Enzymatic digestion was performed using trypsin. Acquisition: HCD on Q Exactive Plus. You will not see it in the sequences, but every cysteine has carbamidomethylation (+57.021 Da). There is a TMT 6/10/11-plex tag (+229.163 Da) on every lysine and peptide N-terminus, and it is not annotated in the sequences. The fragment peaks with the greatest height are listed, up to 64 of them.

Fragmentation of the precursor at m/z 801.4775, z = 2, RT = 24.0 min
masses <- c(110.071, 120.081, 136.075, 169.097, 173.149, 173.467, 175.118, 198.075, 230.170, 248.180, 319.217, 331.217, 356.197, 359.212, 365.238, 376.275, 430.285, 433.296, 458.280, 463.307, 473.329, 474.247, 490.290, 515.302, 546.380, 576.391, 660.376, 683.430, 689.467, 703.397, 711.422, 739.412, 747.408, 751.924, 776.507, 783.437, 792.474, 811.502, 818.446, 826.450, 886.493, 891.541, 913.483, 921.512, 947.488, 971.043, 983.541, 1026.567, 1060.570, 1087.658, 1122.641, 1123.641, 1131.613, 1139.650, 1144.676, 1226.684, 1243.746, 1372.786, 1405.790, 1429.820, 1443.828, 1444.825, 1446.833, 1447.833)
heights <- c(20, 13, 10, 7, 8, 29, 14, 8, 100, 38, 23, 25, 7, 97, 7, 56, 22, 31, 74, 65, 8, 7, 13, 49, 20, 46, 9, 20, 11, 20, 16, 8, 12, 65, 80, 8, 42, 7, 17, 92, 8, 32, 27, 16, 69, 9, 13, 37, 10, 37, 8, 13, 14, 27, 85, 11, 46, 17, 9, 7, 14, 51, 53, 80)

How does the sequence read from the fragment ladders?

The precursor sits at m/z 801.4775 with charge 2+, so the neutral mass is 1600.940 Da.

y ions: C-terminus first, starting mass water plus a proton (19.018):
y1 376.275: +357.257 = K(+229.16)
y2 463.307: +87.032 = S
y3 576.391: +113.084 = L/I
y5 776.507: +200.116 = a gap, perhaps L/I + S, or T + V
y6 891.541: +115.034 = D
y8 1087.658: +196.117 = a gap, perhaps P + V
y9 1144.676: +57.018 = G
y10 1243.746: +99.070 = V
From the last y ion to the intact peptide (MH+): 358.20 = E with the terminal +229.16

b series | from N-terminus | start H+ (1.007):
b1 359.212: +358.205 = E with the terminal +229.16
b2 458.280: +99.068 = V
b3 515.302: +57.022 = G
b5 711.422: +196.120 = a gap, perhaps P + V
b6 826.450: +115.028 = D
b7 913.483: +87.033 = S
b8 1026.567: +113.084 = L/I
b9 1139.650: +113.083 = L/I
b10 1226.684: +87.034 = S
What is left from the last b ion to MH+ less water: 357.25 = K(+229.16)

These singly charged ions give only part of the sequence: EVG[196.120]DSLLSK. Any L could be I.

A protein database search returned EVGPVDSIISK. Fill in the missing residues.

196.120 = PV (calculated 196.121)
Total: 1600.944 Da calculated, 1600.940 Da from the precursor.

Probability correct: 99%
Fragment ions: tag ion at 230.170; b1 at 359.212; b6 at 826.450; y9 at 1144.676; y5 at 776.507; b2 at 458.280; y2 at 463.307; y1 at 376.275; b3 at 515.302; y3 at 576.391; y10 at 1243.746; prec-H2O 2+ at 792.474; b8 at 1026.567; y8 at 1087.658; y6 at 891.541; b9 at 1139.650; b7 at 913.483; a1 at 331.217; a2 at 430.285; a5 at 683.430; b5 at 711.422; b10 at 1226.684